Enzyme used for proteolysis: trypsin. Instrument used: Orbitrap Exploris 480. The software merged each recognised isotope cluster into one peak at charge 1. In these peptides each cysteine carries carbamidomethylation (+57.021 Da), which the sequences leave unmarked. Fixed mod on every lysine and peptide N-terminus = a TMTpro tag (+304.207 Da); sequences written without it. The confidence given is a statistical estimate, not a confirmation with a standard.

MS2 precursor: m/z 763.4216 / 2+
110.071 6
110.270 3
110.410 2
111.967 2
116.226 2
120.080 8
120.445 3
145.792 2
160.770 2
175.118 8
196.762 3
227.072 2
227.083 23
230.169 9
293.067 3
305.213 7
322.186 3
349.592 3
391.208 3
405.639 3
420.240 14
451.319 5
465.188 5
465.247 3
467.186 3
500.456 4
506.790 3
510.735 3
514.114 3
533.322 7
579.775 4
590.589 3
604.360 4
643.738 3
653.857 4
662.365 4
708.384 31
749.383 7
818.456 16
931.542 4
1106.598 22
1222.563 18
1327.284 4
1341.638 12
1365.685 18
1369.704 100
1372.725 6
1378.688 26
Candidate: DIAVDIICFR [99%]
Elemental formula: C62[13C]7H113N15[15N]2O19S; Monoisotopic mass: 1524.8295 Da; Precursor mass error: -0.6 ppm; Share of listed intensity explained: 30%; Observed mass: 1524.829 Da; Stretches of unproven order: V4-D5, I7-C8
Explained peaks: {"y1": 175.118, "y2": 322.186, "y5": 708.384, "y9": 1106.598, "b1": 420.240, "b2": 533.322, "b3": 604.360, "b5": 818.456, "b6": 931.542, "y3-NH3": 465.188, "immonium F": 120.080, "intact tag": 305.213}